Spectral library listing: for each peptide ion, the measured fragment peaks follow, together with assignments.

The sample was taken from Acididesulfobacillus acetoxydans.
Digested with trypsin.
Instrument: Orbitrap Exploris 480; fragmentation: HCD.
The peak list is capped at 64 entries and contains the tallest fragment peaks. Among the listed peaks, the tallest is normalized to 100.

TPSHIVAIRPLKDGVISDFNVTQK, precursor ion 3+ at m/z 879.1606
101.072 (10) "imm. Q"
120.081 (11) "imm. F"
129.103 (32) "y1-H2O"
147.113 (19) "y1"
171.115 (24) "a2"
199.110 (10) "b2"
225.099 (18) "int(SH)"
230.116 (9) "int(TQ)"
251.152 (9) "int(HI)"
258.145 (9) "a3"
275.175 (14) "y2"
338.182 (11) "int(SHI)"
376.221 (28) "y3"
405.191 (11) "b4-H2O"
423.200 (39) "b4"
431.827 (9)
464.268 (9)
536.286 (32) "b5"
596.455 (7)
706.406 (10) "b13-NH3²⁺"
714.924 (19) "b13²⁺"
721.737 (14)
736.410 (16) "y6"
784.116 (45) "y21³⁺"
792.959 (13) "b15²⁺"
813.131 (46) "y22³⁺"
821.424 (9)
845.489 (42)
845.813 (39)
846.165 (10)
849.515 (20) "b16²⁺"
864.485 (27)
864.823 (57)
873.159 (43) "precursor-H2O³⁺"
874.447 (10)
893.547 (14)
908.999 (10) "y16²⁺"
938.466 (26) "y8"
950.540 (10) "b18²⁺"
951.054 (13)
966.545 (11)
1001.069 (32) "y18²⁺"
1042.101 (20) "y19-NH3²⁺"
1050.607 (100) "y19²⁺"
1051.576 (30)
1081.102 (18) "b20²⁺"
1107.152 (62) "y20²⁺"
1107.638 (70)
1108.115 (18)
1130.631 (19) "b21²⁺"
1131.152 (13)
1176.191 (15)
1181.135 (16) "b22²⁺"
1207.647 (19) "y11"
1211.190 (9)
1219.184 (33) "y22²⁺"
1322.671 (13) "y12"
2238.374 (9)
Certainty: confident

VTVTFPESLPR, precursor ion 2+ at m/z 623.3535
104.053 (16)
110.072 (5)
120.081 (32) "imm. F"
129.103 (33)
147.114 (8)
166.115 (5)
173.130 (19) "a2"
175.120 (8) "y1"
183.114 (18) "b2-H2O"
191.119 (4)
200.140 (3)
201.125 (91) "b2"
203.124 (4)
215.141 (3)
229.119 (18)
255.147 (5) "y2-NH3"
272.174 (4) "y2"
275.210 (7)
282.183 (13) "b3-H2O"
284.161 (6) "int(TVT-H2O)"
302.175 (5) "int(TVT)"
330.183 (4)
349.698 (10) "y6²⁺"
360.162 (5)
383.232 (9) "b4-H2O"
401.243 (5) "b4"
413.221 (6)
423.232 (7) "y7²⁺"
431.230 (9)
472.294 (9) "y4"
502.336 (3)
512.291 (4)
601.330 (6) "y5"
613.366 (4)
630.309 (4)
647.367 (6)
661.334 (5)
681.353 (3)
698.387 (100) "y6"
704.385 (4)
704.880 (10)
743.394 (5)
753.914 (8)
754.415 (23)
758.372 (10)
758.704 (8)
759.046 (4)
762.425 (6)
764.433 (7)
782.390 (4)
785.918 (4)
813.454 (3)
819.442 (7)
819.936 (37)
833.462 (5)
845.456 (32) "y7"
858.424 (6)
895.475 (5)
946.506 (57) "y8"
1045.576 (23) "y9"
1136.534 (4)
1146.625 (7) "y10"
1233.623 (3)
1251.577 (5)
Certainty: confident